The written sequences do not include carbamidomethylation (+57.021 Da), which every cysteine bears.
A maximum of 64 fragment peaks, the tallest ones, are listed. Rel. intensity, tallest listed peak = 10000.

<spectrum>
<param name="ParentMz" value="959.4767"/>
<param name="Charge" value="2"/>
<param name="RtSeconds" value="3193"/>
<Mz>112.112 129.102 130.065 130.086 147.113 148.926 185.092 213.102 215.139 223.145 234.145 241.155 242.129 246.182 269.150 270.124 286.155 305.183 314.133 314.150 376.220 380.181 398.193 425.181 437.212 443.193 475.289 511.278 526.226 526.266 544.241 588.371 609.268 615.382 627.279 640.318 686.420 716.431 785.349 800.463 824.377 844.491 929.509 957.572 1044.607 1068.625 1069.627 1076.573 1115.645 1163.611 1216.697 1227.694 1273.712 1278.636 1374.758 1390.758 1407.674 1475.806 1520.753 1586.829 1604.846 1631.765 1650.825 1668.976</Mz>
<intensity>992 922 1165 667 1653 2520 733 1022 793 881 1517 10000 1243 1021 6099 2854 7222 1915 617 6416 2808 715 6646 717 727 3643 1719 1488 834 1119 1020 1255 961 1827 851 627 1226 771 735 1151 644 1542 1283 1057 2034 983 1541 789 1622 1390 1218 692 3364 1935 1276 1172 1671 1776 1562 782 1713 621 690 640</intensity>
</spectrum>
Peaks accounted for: 129.102 y1-18; 130.086 y1-17; 147.113 y1; 241.155 a2; 246.182 y2; 269.150 b2; 380.181 b3-18; 398.193 b3; 511.278 b4; 615.382 y6; 640.318 b5; 686.420 y7; 800.463 y8; 929.509 y9; 1076.573 y10; 1163.611 y11; 1278.636 y12; 1407.674 y13; 1520.753 y14
Best hit: (+26)-EIELEDSFENAGAQLVK (probable, 90%)
Mass error: +1.1 ppm | Share of listed intensity explained: 38% | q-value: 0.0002 | Measured neutral mass: 1916.939 Da

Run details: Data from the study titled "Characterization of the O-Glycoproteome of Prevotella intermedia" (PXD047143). Source species: Prevotella intermedia ATCC 25611 = DSM 20706. Recorded for this sample: strain: ATCC 25611. Proteolytic enzyme: trypsin. Spectrometer: Orbitrap Fusion Lumos.